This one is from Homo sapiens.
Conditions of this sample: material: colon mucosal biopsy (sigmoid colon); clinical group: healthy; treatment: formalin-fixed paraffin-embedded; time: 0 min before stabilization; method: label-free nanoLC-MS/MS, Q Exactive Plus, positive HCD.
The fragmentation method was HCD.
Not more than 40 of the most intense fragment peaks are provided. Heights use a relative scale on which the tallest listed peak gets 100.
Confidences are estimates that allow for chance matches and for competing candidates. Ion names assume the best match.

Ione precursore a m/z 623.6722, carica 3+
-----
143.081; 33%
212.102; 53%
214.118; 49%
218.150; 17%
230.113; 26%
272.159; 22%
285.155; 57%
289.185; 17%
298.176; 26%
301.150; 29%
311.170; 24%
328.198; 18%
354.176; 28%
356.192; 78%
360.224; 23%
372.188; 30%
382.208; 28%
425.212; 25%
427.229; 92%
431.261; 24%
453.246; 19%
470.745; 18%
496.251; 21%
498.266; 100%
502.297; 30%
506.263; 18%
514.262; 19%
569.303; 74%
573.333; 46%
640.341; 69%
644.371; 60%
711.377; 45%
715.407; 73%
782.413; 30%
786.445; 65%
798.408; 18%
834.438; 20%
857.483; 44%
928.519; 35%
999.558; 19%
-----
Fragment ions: 218.150 is y2, 230.113 is a3, 502.297 is y4, 573.333 is y5, 644.371 is y6, 715.407 is y7, 786.445 is y8, 857.483 is y9, 928.519 is y10, 999.558 is y11
Peptide call: (ac)-TGGVSAAAAAAAAAAAAARQAK
Match confidence: 90%
Formula: C77H133N27O27; Calculated monoisotopic mass: 1867.9864 Da; Precursor error: +4.5 ppm; Share of listed intensity explained: 27%; Measured neutral mass: 1867.995 Da; Residues whose order the peaks leave open: T1-A11, R19-Q20, A21-K22